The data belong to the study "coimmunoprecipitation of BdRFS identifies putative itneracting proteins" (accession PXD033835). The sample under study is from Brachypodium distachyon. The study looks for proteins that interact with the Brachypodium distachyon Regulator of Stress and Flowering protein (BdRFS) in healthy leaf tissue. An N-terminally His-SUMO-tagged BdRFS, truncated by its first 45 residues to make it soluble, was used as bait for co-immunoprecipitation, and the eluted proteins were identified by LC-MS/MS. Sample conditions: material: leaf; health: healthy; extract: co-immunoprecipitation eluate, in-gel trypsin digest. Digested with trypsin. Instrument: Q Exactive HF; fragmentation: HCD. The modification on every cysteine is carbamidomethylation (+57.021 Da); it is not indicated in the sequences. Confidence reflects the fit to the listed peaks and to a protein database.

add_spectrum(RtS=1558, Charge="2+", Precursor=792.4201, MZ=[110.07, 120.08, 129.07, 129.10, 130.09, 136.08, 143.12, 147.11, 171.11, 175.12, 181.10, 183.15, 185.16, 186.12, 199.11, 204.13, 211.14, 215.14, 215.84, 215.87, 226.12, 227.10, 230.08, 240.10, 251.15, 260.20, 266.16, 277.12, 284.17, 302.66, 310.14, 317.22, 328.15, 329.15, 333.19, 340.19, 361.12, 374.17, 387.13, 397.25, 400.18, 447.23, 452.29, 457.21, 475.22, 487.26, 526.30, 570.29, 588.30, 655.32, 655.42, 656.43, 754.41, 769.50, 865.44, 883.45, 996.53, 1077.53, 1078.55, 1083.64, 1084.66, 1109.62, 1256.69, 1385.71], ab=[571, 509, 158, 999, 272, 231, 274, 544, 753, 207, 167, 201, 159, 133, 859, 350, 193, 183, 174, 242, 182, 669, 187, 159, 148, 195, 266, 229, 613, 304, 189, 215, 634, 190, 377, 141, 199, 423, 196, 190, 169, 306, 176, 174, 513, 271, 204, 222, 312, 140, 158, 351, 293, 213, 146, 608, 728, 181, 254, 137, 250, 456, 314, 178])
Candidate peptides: {"TPEFLLEVEELHK": "99%"}
PTMs: none
Mass error: +0.9 ppm
Matched intensity: 64%
Cleavages seen: 10 of 12
Observed mass: 1582.826 Da
Order not fixed by the main ion series: T1-P2, V8-E9
Peaks accounted for:
129.10: y1-H2O
199.11: b2
171.11: a2
996.53: y8
227.10: int(PE)
328.15: b3
284.17: y2
883.45: y7
110.07: immonium H
147.11: y1
475.22: b4
120.08: immonium F
1109.62: y9
374.17: int(PEF)
1256.69: y10
588.30: b5
447.23: a4
754.41: y6
130.09: y1-NH3
487.26: int(PEFL)
266.16: y2-H2O
277.12: int(EF)
570.29: b5-H2O
526.30: y4
397.25: y3
310.14: b3-H2O
457.21: b4-H2O
181.10: b2-H2O
251.15: int(LH)
865.44: y7-H2O